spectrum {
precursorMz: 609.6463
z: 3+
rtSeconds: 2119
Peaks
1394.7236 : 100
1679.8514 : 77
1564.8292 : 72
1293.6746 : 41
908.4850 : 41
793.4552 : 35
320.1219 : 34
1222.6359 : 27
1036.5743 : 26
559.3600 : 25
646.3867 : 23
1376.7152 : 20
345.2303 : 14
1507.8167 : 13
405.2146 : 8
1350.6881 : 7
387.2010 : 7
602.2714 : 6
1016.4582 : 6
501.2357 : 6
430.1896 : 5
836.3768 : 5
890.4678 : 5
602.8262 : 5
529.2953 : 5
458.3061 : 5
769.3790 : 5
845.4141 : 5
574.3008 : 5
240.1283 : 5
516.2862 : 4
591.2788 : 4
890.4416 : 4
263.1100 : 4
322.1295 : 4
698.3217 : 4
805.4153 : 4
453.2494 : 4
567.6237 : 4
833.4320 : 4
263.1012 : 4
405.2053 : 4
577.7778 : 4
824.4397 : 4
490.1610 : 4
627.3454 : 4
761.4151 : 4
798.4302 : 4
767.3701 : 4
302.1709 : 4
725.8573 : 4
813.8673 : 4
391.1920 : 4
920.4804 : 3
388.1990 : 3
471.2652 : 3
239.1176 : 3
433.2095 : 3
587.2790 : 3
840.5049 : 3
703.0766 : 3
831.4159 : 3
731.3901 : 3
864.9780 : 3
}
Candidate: FDGITAGEKDFSTLVAR
Confidence: high, 99%
Mods: none
Mass error: -2.2 ppm
Explained intensity: 80%
Matched peaks: b2 at 263.1012, int STL at 302.1709, b3 at 320.1219, y3 at 345.2303, a4 at 405.2146, int GEKD at 430.1896, b4 at 433.2095, y4 at 458.3061, y5 at 559.3600, y10-H2O 2+ at 574.3008, b6-H2O at 587.2790, b11 2+ at 591.2788, y11-H2O 2+ at 602.8262, y6 at 646.3867, y7 at 793.4552, y16-H2O 2+ at 831.4159, y8-H2O at 890.4678, y8 at 908.4850, b10-H2O at 1016.4582, y9 at 1036.5743, y11 at 1222.6359, y12 at 1293.6746, y13-H2O at 1376.7152, y13 at 1394.7236, y14 at 1507.8167, y15 at 1564.8292, y16 at 1679.8514

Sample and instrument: Organisms in this study: Saccharomyces cerevisiae and Escherichia coli str. K-12 substr. W3110. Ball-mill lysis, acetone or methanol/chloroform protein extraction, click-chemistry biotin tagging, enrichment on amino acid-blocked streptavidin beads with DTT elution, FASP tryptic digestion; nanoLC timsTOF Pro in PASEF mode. Experimental condition: extract: newly synthesised protein eluate (amino acid-blocked streptavidin beads). Proteolysis: trypsin. Mass spectrometer used: Bruker Daltonics timsTOF series.